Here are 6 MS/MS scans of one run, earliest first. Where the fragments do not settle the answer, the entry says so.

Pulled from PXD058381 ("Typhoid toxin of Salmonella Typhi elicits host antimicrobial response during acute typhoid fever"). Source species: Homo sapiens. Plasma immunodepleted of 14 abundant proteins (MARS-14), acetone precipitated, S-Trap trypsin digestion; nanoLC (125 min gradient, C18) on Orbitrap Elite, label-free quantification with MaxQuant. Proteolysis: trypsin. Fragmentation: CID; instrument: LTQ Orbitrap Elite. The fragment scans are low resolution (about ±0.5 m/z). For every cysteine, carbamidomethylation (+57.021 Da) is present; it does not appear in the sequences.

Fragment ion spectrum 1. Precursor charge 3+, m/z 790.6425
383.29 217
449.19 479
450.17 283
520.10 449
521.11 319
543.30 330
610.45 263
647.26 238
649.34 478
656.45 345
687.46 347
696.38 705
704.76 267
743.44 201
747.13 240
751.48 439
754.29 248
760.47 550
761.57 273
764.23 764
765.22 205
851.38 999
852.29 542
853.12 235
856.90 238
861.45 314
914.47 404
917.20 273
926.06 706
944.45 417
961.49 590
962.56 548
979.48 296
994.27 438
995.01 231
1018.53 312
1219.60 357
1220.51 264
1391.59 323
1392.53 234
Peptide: RLLCN(deam)GDNDCGDQSDEANCR 70%; alternatively RLLCNGDN(deam)DCGDQSDEANCR 15%
The fragments leave the site open.
From protein: Complement component C8 beta chain (C8B, P07358) | Species: Homo sapiens
Marked peaks for the leading candidate: 449.19 y3, 520.10 y4, 649.34 y5, 764.23 y6, 851.38 y7, 979.48 y8, 656.45 y11(2+), 856.90 y15(2+), 914.47 y16(2+), 994.27 y17(2+), 383.29 b3, 543.30 b4, 944.45 b8, 1219.60 b10, 610.45 b10(2+), 1391.59 b12, 696.38 b12(2+), 760.47 b13(2+), 861.45 b15(2+), 926.06 b16(2+), 961.49 b17(2+), 1018.53 b18(2+), 647.26 y11-18(2+), 704.76 y12-18(2+), 751.48 b13-18(2+), 917.20 b16-18(2+) or b16-17(2+), 765.22 y6 M+1, 852.29 y7 M+1, 1220.51 b10 M+1, 1392.53 b12 M+1

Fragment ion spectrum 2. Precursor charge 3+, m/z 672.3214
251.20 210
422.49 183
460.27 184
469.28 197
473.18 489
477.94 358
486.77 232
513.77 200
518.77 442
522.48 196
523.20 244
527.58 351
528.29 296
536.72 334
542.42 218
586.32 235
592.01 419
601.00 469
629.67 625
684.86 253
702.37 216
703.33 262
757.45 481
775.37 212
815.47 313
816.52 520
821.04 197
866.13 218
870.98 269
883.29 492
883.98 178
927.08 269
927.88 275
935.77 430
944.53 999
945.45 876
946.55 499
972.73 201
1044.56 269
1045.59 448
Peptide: IHSGSFQSQVELSND(-h2o)QEK 20%; alternatively IHSGSFQSQVELSNDQE(-h2o)K 10%; alternatively IHSGSFQSQVELS(-h2o)NDQEK 5%
The fragments leave the site open.
Marked peaks for the leading candidate: 702.37 y6, 815.47 y7, 944.53 y8, 522.48 y9(2+), 586.32 y10(2+), 883.29 y16(2+), 251.20 b2, 757.45 b7, 972.73 b9, 486.77 b9(2+), 536.72 b10(2+), 601.00 b11(2+), 684.86 y12-18(2+), 477.94 b9-18(2+), 527.58 b10-18(2+), 592.01 b11-18(2+), 629.67 y11(2+) or b6

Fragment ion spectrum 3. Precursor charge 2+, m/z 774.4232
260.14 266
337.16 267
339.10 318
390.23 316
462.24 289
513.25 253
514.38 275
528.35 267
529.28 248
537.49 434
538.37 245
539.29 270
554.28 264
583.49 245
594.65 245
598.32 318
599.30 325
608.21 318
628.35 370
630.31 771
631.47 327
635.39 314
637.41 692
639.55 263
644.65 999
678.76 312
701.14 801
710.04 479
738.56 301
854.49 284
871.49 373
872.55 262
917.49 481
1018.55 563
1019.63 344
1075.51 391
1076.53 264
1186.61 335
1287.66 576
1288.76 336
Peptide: GFPRGDKLFGPDLK isolated at M+1 90%
From protein: Alpha-2-antiplasmin (SERPINF2, P08697) | Species: Homo sapiens
Marked peaks: 260.14 y2, 529.28 y5, 917.49 y8, 630.31 b6, 871.49 b8, 1018.55 b9, 1075.51 b10, 1287.66 b12, 854.49 b8-17, 631.47 b6 M+1, 872.55 b8 M+1, 1019.63 b9 M+1, 1076.53 b10 M+1, 1288.76 b12 M+1

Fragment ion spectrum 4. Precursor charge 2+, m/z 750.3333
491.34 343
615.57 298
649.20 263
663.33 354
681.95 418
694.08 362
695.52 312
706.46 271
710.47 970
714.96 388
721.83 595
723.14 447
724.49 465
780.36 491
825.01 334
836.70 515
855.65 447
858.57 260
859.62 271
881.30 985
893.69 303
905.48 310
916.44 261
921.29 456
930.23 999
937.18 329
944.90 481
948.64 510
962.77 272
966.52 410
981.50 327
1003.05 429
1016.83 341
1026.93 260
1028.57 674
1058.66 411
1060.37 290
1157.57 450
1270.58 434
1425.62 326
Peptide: TQLEFMSQ(deam)QCAR 85%; alternatively TQLEFMSQQ(deam)CAR 10%
The fragments leave the site open.
From protein: A disintegrin and metalloproteinase with thrombospondin motifs 13 (ADAMTS13, Q76LX8) | Species: Homo sapiens
Marked peaks for the leading candidate: 663.33 y5, 881.30 y7, 1028.57 y8, 1157.57 y9, 1270.58 y10, 966.52 b8

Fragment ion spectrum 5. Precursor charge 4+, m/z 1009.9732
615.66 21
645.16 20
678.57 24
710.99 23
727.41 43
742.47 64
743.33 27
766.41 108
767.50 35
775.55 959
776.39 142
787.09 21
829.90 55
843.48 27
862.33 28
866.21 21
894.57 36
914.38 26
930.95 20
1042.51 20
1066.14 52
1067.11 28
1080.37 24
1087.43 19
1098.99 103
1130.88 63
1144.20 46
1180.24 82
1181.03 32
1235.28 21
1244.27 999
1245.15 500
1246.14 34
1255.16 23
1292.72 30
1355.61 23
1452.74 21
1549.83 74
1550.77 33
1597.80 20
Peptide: SLPMDHPDSSQHGPPFEGQSQVQPPPSQEATPLQQEK isolated at M+1 35%; alternatively SLPMDHPDSSQ(deam)HGPPFEGQSQVQPPPSQEATPLQQEK 25%; alternatively SLPMDHPDSSQHGPPFEGQSQ(deam)VQPPPSQEATPLQQEK 5%; alternatively SLPMDHPDSSQHGPPFEGQ(deam)SQVQPPPSQEATPLQQEK 5%
Marked peaks for the leading candidate: 742.47 y6, 843.48 y7, 914.38 y8, 1355.61 y12, 1452.74 y13, 1549.83 y14, 775.55 y14(2+), 1180.24 b22(2+), 1244.27 b23(2+), 1292.72 b24(2+), 1098.99 b31(3+), 766.41 y14-18(2+), 743.33 y6 M+1, 1550.77 y14 M+1

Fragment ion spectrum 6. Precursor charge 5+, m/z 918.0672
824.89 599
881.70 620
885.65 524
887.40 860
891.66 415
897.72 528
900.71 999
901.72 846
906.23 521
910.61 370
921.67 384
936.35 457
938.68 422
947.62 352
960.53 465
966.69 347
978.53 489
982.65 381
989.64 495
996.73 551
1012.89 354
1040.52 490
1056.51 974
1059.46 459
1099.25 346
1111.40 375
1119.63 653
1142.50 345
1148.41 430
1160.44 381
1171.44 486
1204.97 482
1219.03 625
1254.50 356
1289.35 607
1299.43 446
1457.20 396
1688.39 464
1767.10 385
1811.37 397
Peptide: unidentified